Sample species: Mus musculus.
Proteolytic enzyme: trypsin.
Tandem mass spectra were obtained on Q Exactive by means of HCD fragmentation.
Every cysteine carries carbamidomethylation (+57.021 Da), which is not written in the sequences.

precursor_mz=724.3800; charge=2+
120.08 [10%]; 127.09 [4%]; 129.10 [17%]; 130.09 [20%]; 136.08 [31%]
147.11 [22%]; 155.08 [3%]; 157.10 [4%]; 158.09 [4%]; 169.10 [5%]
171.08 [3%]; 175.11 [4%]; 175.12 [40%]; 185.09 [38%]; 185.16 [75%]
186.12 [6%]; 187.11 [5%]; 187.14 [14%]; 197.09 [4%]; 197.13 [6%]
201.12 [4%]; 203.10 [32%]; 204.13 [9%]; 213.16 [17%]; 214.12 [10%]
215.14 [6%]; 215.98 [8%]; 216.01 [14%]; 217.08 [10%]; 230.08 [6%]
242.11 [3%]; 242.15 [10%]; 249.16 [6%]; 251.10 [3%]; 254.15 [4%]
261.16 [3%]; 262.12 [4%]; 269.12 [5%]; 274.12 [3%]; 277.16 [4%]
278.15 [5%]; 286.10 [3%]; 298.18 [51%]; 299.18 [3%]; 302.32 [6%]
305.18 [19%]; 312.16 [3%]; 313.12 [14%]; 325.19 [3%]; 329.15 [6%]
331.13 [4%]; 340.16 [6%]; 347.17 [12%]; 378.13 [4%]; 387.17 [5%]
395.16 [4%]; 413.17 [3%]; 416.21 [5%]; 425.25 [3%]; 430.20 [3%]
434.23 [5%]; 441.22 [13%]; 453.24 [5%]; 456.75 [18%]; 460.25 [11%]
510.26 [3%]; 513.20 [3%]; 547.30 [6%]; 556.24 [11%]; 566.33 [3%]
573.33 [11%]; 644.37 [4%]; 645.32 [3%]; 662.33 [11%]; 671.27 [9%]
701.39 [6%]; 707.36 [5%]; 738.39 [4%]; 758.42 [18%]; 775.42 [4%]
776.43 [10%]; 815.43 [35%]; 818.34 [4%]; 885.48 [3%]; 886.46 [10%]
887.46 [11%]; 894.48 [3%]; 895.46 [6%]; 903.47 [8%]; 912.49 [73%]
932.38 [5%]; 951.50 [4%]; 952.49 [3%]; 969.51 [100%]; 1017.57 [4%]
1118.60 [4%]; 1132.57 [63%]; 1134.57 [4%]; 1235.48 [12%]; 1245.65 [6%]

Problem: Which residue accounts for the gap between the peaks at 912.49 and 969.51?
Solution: The interval measures 57.02 and matches glycine (G), residue mass 57.02.

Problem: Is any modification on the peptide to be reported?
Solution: No, there is none to report.

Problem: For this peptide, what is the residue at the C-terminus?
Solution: The residue is arginine (R).

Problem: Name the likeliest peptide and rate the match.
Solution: TTIYGPGGGALLGDR 0.99

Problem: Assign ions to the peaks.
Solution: 127.09 is internal GP-CO; 136.08 is imm(Y); 155.08 is internal GP; 158.09 is y1-NH3; 175.11 is a2; 175.12 is y1; 185.09 is b2-H2O; 187.14 is internal TI-CO; 197.13 is internal TI-H2O; 203.10 is b2; 215.14 is internal TI; 242.15 is internal GAL; 249.16 is internal IY-CO; 269.12 is internal GPGG; 277.16 is internal IY; 298.18 is b3-H2O; 340.16 is internal PGGGA; 347.17 is y3; 456.75 is y10++; 460.25 is y4; 573.33 is y5; 644.37 is y6; 701.39 is y7; 758.42 is y8; 815.43 is y9; 894.48 is y10-H2O; 895.46 is y10-NH3; 912.49 is y10; 951.50 is y11-H2O; 952.49 is y11-NH3; 969.51 is y11; 1132.57 is y12; 1245.65 is y13

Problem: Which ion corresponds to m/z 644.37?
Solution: The peak at m/z 644.37 is the ion y6, which here means the last 6 residues (ALLGDR), charge 1+.

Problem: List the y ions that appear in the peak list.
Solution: y1, y3, y4, y5, y6, y7, y8, y9, y10, y11, y12 and y13.

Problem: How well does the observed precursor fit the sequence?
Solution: Theory gives m/z 724.3806; the error is then -0.9 ppm.

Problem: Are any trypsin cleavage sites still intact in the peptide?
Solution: No missed cleavages.